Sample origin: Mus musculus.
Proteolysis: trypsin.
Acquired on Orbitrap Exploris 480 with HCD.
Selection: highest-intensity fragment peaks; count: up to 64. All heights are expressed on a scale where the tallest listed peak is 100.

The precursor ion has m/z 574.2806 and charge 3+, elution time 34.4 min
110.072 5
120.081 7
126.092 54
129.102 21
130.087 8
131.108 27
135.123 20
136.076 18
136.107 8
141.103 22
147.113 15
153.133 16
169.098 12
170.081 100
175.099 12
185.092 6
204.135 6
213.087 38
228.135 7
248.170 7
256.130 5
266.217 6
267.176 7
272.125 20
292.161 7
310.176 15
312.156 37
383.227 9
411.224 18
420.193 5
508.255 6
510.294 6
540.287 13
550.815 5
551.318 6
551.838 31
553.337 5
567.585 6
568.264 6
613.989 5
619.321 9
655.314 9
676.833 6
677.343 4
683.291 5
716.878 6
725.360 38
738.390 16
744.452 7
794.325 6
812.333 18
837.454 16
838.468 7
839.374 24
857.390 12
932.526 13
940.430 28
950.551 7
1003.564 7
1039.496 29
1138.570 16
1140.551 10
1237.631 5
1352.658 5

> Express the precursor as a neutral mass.
The neutral mass is 1719.820 Da, from (m/z − 1.00728) × 3.

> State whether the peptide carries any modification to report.
Yes, malonylation on K2.

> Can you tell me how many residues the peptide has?
Number of residues: 14.

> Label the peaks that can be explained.
y1-H2O: 129.10
y1-NH3: 130.09
Y immonium: 136.08
y1: 147.11
b3(2+): 185.09
b2: 272.13
y2: 310.18
internal-PDV: 312.16
internal-PDVV: 411.22
internal-PDVVV: 510.29
y4: 568.26
y10(2+): 619.32
y11(2+): 676.83
y5: 683.29
y12(2+): 725.36
y6-H2O: 794.33
y6: 812.33
y7: 940.43
y8: 1039.50
y9: 1138.57
y10: 1237.63
y11: 1352.66

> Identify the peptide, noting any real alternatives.
GK(mal)PDVVVKEDEEYK
Probability correct: 99%

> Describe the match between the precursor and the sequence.
From the calculated m/z, 574.2807, an error of -0.2 ppm follows.